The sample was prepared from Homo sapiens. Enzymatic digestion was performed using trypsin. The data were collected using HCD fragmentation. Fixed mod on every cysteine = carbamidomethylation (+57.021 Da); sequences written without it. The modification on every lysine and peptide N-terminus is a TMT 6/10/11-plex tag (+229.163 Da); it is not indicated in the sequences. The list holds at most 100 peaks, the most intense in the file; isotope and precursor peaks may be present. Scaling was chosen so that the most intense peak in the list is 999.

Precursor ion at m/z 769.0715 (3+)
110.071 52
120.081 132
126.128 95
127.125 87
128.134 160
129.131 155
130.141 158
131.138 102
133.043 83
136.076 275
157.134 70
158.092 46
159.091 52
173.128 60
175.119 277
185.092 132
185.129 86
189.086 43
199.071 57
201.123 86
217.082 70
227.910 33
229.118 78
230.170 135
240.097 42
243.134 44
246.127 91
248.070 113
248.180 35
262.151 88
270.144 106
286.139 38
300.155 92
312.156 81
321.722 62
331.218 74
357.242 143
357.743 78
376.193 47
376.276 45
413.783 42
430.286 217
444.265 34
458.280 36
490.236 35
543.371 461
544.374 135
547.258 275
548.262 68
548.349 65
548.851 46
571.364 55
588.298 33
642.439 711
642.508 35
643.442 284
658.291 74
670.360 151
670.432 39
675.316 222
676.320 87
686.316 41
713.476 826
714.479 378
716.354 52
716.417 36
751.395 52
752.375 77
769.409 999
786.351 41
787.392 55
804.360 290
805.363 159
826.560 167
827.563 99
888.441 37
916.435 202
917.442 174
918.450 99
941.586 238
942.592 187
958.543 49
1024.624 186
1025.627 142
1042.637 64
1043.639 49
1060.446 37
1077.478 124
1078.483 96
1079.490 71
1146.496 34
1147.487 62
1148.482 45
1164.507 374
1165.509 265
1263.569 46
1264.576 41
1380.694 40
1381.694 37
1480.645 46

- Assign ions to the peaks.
  175.119,y1+ +R
262.151,y2+ +S
376.193,y3+ +N
490.236,y4+ +N
547.258,y5+ +G
675.316,y6+ +Q
804.360,y7+ +E
1077.478,y9+ +CL
1164.507,y10+ +S
1263.569,y11+ +V
331.218,b1+ +T
430.286,b2+ +V
543.371,b3+ +L
642.439,b4+ +V
713.476,b5+ +A
826.560,b6+ +L
941.586,b7+ +D
1042.637,b8+ +T
158.092,y1-NH3+
658.291,y6-NH3+
786.351,y7-H2O+
1060.446,y9-NH3+
1146.496,y10-H2O+
1147.487,y10-NH3+
1024.624,b8-H2O+
157.134,int(AL-CO)
173.128,int(TV-CO)
185.129,int(AL)
189.086,int(DT-CO)
199.071,int(DT-H2O)
201.123,int(TV)
217.082,int(DT)
229.118,int(LD)
243.134,int(LE)
248.070,int(SC)
300.155,int(ALD)
133.043,imm C(cam)
230.170,tag ion
126.128,reporter ion
127.125,reporter ion
128.134,reporter ion
129.131,reporter ion
130.141,reporter ion
131.138,reporter ion
544.374,b3+ iso1
548.262,y5+ iso1
643.442,b4+ iso1
676.320,y6+ iso1
714.479,b5+ iso1
805.363,y7+ iso1
827.563,b6+ iso1
942.592,b7+ iso1
1025.627,b8-H2O+ iso1
1043.639,b8+ iso1
1078.483,y9+ iso1
1079.490,y9+ iso2
1148.482,y10-NH3+ iso1
1165.509,y10+ iso1
1264.576,y11+ iso1

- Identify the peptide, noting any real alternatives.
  {"TVLVALDTVSCLEQGNNSR": "99%"}

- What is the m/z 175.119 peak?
  m/z 175.119 is y1+: the last residue (R), charge 1+.